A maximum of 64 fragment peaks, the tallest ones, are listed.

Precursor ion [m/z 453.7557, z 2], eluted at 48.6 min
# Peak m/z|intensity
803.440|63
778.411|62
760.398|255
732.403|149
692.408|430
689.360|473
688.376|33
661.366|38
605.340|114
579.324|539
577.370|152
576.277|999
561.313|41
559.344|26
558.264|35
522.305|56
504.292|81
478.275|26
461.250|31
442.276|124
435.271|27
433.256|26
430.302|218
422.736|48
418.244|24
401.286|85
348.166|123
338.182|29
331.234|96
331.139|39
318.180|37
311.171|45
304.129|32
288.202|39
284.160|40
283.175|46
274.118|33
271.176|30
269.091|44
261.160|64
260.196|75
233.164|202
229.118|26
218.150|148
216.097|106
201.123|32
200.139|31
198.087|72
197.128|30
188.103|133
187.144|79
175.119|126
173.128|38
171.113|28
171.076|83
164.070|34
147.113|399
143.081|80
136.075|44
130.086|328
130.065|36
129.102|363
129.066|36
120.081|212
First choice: [+27.9949]-YRIDLAK
Posterior probability: 0.80
Observed mass: 905.497 Da
Matched peaks: b4 = 576.277, b5 = 689.360, y1 = 147.113, y1-H2O = 129.102, y1-NH3 = 130.086, b6 = 760.398, a6 = 732.403, y2 = 218.150, b2 = 348.166, y3 = 331.234, imm(Y) = 136.075, b2-NH3 = 331.139, a5 = 661.366, b4-H2O = 558.264, a1 = 164.070, y2-NH3 = 201.123, y2-H2O = 200.139, b3 = 461.250, y5 = 559.344, int(ID) = 229.118, a3 = 433.256

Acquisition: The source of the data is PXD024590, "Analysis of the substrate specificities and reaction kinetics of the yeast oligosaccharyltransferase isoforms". Species sampled: Saccharomyces cerevisiae. Immunopurified OST complexes (Ost4-1D4 tag) digested by FASP with trypsin; for site occupancy, peptides deglycosylated with EndoH; C18 ZipTip desalting; nanoLC C18 on Q Exactive, HCD data-dependent MS/MS (400–2000 m/z for occupancy, 800–2000 m/z for glycoprofiling). Conditions of this sample: strain: BY4742 derivative; material: purified oligosaccharyltransferase complex; genotype: OST3 complex only (ost6 deletion, OST3 overexpression, OST4-1D4 tag); extract: tryptic peptides, EndoH deglycosylated. The proteins were cleaved with trypsin. Data were collected with HCD fragmentation on Q Exactive.